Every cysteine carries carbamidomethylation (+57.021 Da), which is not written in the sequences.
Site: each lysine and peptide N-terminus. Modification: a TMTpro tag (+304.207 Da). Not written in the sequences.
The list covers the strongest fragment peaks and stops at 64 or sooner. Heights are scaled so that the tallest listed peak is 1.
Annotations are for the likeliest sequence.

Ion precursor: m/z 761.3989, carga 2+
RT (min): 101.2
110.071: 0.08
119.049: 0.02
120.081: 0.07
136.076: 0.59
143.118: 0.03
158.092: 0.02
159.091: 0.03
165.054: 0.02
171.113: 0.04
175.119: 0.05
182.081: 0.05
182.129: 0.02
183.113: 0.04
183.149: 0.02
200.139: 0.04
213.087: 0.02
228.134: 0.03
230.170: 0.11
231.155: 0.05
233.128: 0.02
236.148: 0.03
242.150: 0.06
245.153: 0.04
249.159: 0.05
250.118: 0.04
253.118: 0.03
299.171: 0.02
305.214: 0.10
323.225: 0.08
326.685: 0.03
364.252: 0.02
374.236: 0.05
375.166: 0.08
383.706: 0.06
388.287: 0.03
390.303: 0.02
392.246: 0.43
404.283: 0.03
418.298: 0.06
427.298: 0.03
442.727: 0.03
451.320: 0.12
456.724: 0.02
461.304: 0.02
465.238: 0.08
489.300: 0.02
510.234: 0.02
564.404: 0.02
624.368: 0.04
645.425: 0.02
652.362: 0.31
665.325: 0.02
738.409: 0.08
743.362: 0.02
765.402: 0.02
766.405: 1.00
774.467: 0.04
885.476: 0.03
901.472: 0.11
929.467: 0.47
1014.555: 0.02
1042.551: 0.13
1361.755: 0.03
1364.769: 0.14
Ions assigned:
  136.08 imm Y
  143.12 int. VA-28
  171.11 int. VA
  182.08 y_1
  200.14 int. QV-28
  228.13 int. QV
  242.15 int. LQ
  253.12 y_2
  299.17 int. QVA
  305.21 whole tag
  364.25 a_1
  375.17 int. PYN
  392.25 b_1
  461.30 a_2
  489.30 b_2
  624.37 a_3
  652.36 b_3
  738.41 a_4
  766.41 b_4
  901.47 a_5
  929.47 b_5
  1014.56 a_6
  1042.55 b_6
Proposed peptide: SPYNYLQVAY
Certainty: very high
Modified residues: only the fixed ones | Calculated mass: 1520.7836 Da | Precursor mass error: -0.2 ppm | Explained intensity: 68% | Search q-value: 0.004 | Protein match: Prolyl 3-hydroxylase 1 (P3h1, Q3V1T4) | Observed mass: 1520.783 Da

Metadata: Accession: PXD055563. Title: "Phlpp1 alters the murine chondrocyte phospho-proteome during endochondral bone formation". The sample comes from Mus musculus. Recorded for this sample: material: chondrocytes; extract: total protein (unenriched); fraction: 08. The digesting enzyme was trypsin. The mass spectrometer was Orbitrap Fusion Lumos.